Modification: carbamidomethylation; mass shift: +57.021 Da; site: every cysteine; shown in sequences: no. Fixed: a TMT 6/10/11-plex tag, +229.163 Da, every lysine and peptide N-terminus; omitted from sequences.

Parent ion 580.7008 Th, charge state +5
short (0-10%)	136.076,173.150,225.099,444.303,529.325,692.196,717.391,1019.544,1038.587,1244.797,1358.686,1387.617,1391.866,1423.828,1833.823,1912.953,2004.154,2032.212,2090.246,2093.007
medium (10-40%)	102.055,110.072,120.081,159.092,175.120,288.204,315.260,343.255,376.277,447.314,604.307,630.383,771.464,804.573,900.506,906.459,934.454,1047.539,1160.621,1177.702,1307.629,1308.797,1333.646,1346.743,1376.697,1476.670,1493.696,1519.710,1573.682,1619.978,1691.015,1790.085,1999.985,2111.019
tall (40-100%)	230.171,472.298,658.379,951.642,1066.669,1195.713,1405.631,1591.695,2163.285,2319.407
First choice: IEWLESHQDADIEDFKAK + a calcium ion in place of two protons (+37.947 Da) (site open)
Confidence: fairly confident
Could also be: none
Protein: Endoplasmic reticulum chaperone BiP (HSPA5, P11021)
Protein's organism: Homo sapiens
Labelled peaks: 376.277 y(1); 447.314 y(2); 804.573 y(3); 951.642 y(4); 1066.669 y(5); 1195.713 y(6); 1308.797 y(7); 1423.828 y(8); 1912.953 y(12); 1999.985 y(13); 343.255 b(1); 472.298 b(2); 658.379 b(3); 771.464 b(4); 900.506 b(5); 1405.631 b(9); 1476.670 b(10); 1591.695 b(11); 1833.823 b(13); 1177.702 y(6)-H2O; 2111.019 y(14)-H2O; 1387.617 b(9)-H2O; 1573.682 b(11)-H2O; 315.260 a(1); 444.303 a(2); 630.383 a(3); 225.099 int. SH; 102.055 immonium E; 110.072 immonium H; 120.081 immonium F; 159.092 immonium W; 230.171 whole tag

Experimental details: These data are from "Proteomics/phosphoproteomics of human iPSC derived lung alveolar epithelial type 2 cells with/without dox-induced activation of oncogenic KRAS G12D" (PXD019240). In terms of species, the sample is from Homo sapiens. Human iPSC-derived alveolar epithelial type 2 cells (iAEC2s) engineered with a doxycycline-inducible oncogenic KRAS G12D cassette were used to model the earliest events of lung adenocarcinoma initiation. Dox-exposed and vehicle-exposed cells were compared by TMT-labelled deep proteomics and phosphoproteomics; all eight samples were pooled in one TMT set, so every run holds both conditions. The sample: strain: iPSC line with NKX2-1 GFP and SFTPC tdTomato reporters; material: iPSC-derived alveolar epithelial type 2 cells; genotype: doxycycline-inducible KRAS G12D in AAVS1; extract: whole proteome; tmt mix: doxycycline vs vehicle. The protease used was trypsin. Spectra from Q Exactive HF-X. The software merged each recognised isotope cluster into one peak at charge 1.